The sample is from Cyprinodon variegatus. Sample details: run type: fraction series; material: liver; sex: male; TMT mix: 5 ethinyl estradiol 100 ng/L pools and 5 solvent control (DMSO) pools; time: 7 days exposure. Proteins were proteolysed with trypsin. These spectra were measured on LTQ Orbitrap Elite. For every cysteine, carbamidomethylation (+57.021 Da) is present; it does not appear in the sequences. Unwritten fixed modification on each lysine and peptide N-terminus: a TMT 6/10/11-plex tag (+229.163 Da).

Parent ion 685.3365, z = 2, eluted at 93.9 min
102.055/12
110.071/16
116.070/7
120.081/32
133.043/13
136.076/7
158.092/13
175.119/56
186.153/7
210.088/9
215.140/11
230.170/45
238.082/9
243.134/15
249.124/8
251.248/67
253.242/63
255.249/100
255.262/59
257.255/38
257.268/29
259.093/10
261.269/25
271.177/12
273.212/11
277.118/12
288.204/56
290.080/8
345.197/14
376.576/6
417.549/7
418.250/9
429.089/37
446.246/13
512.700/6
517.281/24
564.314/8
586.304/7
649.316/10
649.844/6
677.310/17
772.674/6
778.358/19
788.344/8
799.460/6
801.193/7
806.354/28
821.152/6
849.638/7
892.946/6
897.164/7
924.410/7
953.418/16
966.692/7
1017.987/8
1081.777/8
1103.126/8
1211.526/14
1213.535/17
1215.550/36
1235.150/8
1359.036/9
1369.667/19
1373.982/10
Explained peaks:
175.12,y1 +R
288.20,y2 +L
564.31,y4 +FE
345.20,b1 +D
446.25,b2 +T
517.28,b3 +A
677.31,b4 +C
806.35,b5 +E
953.42,b6 +F
158.09,y1-NH3
271.18,y2-NH3
788.34,b5-H2O
418.25,a2
649.32,a4
778.36,a5
1369.67,prec
102.06,imm(E)
120.08,imm(F)
133.04,imm(C(cam))
230.17,cleaved tag
Peptide candidates:
#1 DTACEFELR [confident]
Monoisotopic mass: 1368.6547 Da | Intensity explained: 36% | Backbone bonds with an ion: 8 of 8 | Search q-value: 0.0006 | Source protein: Bcl-2-like protein 1 (A0A3Q2FR43) | Stretches of unproven order: none